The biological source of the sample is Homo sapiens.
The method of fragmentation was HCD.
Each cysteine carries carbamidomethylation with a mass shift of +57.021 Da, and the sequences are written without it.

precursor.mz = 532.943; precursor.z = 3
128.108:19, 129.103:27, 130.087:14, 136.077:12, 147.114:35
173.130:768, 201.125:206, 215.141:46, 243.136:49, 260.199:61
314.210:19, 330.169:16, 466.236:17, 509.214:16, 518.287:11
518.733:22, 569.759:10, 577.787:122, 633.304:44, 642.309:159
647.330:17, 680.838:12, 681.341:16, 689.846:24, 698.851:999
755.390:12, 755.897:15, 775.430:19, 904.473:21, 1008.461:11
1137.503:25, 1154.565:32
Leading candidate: SILESYEKEEELK (prob. 0.99)
Modifications: none
Calculated mass: 1595.7930 Da
Intensity explained: 95%
Bond coverage: 10 of 12
Taxon: Homo sapiens
Order not shown by the fragments: S5-Y6
Peak identities: 147.114 = y1+; 260.199 = y2+; 518.287 = y4+; 647.330 = y5+; 775.430 = y6+; 904.473 = y7+; 1154.565 = y9+; 577.787 = y9++; 642.309 = y10++; 698.851 = y11++; 466.236 = y11+++; 755.390 = y12++; 201.125 = b2+; 314.210 = b3+; 129.103 = y1-H2O+; 130.087 = y1-NH3+; 633.304 = y10-H2O++; 689.846 = y11-H2O++; 173.130 = a2+; 215.141 = int(LE-CO); 243.136 = int(LE); 330.169 = int(LES); 136.077 = immonium Y; 755.897 = y12++ isotope